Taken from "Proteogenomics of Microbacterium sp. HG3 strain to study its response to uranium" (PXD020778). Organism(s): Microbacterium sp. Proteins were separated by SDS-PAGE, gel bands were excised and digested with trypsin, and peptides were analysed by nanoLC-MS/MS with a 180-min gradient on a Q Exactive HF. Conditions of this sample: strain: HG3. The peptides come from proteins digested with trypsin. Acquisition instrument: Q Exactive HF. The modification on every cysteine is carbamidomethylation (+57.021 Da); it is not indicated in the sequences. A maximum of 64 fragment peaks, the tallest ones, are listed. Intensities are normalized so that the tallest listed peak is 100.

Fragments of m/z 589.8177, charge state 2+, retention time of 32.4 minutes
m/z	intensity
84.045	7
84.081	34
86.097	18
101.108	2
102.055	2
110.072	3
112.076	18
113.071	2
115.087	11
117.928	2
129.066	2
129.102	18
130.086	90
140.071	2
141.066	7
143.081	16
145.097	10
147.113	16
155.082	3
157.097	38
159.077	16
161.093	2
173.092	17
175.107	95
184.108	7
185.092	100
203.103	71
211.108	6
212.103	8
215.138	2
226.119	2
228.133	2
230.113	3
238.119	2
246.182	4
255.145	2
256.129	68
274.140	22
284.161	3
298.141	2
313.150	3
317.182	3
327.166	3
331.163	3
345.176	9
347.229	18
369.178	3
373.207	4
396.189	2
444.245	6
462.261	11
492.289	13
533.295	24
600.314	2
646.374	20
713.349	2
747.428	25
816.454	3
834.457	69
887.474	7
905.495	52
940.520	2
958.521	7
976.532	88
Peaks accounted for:
147.113 → y1
246.182 → y2
347.229 → y3
462.261 → y4
533.295 → y5
646.374 → y6
747.428 → y7
834.457 → y8
905.495 → y9
976.532 → y10
203.103 → b2
274.140 → b3
345.176 → b4
129.102 → y1-H2O
130.086 → y1-NH3
444.245 → y4-H2O
816.454 → y8-H2O
958.521 → y10-H2O
185.092 → b2-H2O
256.129 → b3-H2O
327.166 → b4-H2O
175.107 → a2
317.182 → a4
115.087 → int AA-CO
141.066 → int AS-H2O
143.081 → int AA
145.097 → int TA-CO
155.082 → int TA-H2O
159.077 → int AS
173.092 → int TA
212.103 → int AAS-H2O
215.138 → int TL
230.113 → int AAS
331.163 → int TAAS
373.207 → int ASTL
84.081 → Imm-K-NH3
86.097 → Imm-L/I
101.108 → Imm-K
Ranked matches:
1. TTAASTLADTVK, 99%
PTMs: none
Chemical formula: C49H87N13O20
Cleavages seen: 10 of 11
Residues whose order the peaks leave open: none